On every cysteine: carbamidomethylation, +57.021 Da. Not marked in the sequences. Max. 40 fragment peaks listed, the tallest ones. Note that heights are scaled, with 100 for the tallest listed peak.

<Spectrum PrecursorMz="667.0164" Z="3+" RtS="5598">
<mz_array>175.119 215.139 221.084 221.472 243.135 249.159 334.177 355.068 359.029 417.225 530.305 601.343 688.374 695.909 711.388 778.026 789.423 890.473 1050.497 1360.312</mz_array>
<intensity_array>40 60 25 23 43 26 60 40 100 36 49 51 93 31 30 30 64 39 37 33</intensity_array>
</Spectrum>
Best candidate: ELLYK[Acetyl]FICTTSAIQNR
Estimated probability: 0.99
Molecular formula: C89H143N23O27S
Theoretical neutral mass: 1998.0244 Da
Explained intensity: 63%
Backbone bonds with an ion: 9 of 15
Residues the ladder does not order: E1-L2, L3-I7, Q14-N15
Annotated peaks:
- y6, 688.374
- y7, 789.423
- int(YK[Acetyl]), 334.177
- a2, 215.139
- y5, 601.343
- y4, 530.305
- b2, 243.135
- y1, 175.119
- y8, 890.473
- y9, 1050.497
- y3, 417.225

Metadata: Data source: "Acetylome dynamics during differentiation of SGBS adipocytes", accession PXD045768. Sample organism: Homo sapiens. Recorded for this sample: strain: SGBS; material: differentiating adipocytes (cells); treatment: adipogenic differentiation; extract: acetyl-lysine immunoaffinity enriched peptides. Enzyme used for proteolysis: trypsin. MS instrument: Q Exactive HF.